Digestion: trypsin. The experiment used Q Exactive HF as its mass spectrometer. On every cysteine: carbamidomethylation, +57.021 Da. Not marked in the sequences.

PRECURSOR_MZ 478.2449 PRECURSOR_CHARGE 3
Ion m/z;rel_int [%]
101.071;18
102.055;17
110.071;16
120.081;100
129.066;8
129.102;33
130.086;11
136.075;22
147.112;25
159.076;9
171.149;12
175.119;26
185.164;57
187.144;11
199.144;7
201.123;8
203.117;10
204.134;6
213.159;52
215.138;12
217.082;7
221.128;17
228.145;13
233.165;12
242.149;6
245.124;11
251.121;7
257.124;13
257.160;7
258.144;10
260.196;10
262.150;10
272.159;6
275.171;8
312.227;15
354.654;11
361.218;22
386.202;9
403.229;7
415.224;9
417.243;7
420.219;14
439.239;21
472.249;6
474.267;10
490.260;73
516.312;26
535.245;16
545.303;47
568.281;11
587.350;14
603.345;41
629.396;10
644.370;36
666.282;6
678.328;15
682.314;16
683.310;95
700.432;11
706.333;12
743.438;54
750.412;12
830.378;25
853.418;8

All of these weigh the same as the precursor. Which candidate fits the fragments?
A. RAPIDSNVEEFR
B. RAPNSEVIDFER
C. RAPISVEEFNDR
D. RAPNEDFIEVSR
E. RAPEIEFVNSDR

Choice D (RAPNEDFIEVSR).

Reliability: almost certain
Labelled peaks: y1 at 175.119, y2 at 262.150, y3 at 361.218, y4 at 490.260, y5 at 603.345, y6 at 750.412, b2 at 228.145, b4 at 439.239, b5 at 568.281, b6 at 683.310, b7 at 830.378, y2-NH3 at 245.124, y4-H2O at 472.249, b6-NH3 at 666.282, imm E at 102.055, imm F at 120.081
Likely interfering peptide: LVVVGAGGVGK [z=2] - y1 at 147.112, y2 at 204.134, b2 at 213.159, b3 at 312.227, y5 at 417.243, y7 at 545.303, y8 at 644.370, y9 at 743.438